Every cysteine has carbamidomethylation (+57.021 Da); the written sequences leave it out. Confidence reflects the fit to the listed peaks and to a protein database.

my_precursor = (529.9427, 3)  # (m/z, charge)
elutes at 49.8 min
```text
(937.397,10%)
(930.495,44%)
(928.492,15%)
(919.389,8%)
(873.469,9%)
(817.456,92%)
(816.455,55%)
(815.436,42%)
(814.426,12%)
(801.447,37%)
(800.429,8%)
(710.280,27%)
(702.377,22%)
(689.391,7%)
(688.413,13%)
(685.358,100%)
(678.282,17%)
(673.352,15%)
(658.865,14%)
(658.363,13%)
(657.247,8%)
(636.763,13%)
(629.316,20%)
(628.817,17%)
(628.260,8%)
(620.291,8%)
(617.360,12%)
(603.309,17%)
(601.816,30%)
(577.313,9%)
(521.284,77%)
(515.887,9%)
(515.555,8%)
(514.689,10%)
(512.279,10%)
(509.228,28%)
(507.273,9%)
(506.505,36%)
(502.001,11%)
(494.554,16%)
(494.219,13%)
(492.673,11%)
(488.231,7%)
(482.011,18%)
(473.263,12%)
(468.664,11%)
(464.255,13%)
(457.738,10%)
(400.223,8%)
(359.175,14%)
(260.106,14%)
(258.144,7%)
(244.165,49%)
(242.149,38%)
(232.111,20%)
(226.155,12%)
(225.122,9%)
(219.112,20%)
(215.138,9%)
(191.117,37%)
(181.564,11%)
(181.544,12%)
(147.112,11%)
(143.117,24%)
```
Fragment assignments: 147.112 = y(1) +K | 673.352 = y(6) | 628.817 = y(11) 2+ | 685.358 = y(12) 2+ +L | 219.112 = b(2) +AF | 191.117 = a(2) | 629.316 = y(11) 2+ iso1
Proposed peptide: AFLDRPSQPTQEAK, 0.90
Chemical formula: C69H110N20O23; Mass error: +0.6 ppm; Explained intensity: 17%; Source protein: Thioredoxin-interacting protein (Txnip, Q8BG60); Species: Mus musculus; Observed mass: 1586.806 Da; Stretches of unproven order: A1-F2, D4-Q8, P9-A13
Probable co-eluting peptide: CVVVGDGAVGK/2 at m/z 530.78, with 260.106 = b(2) | 359.175 = b(3) | 603.309 = y(7) | 702.377 = y(8) | 801.447 = y(9)

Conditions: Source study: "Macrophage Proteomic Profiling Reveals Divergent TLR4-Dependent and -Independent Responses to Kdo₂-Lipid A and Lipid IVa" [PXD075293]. Species of origin: Mus musculus. The protease here was trypsin. Instrument: LTQ Orbitrap Elite; fragmentation: HCD.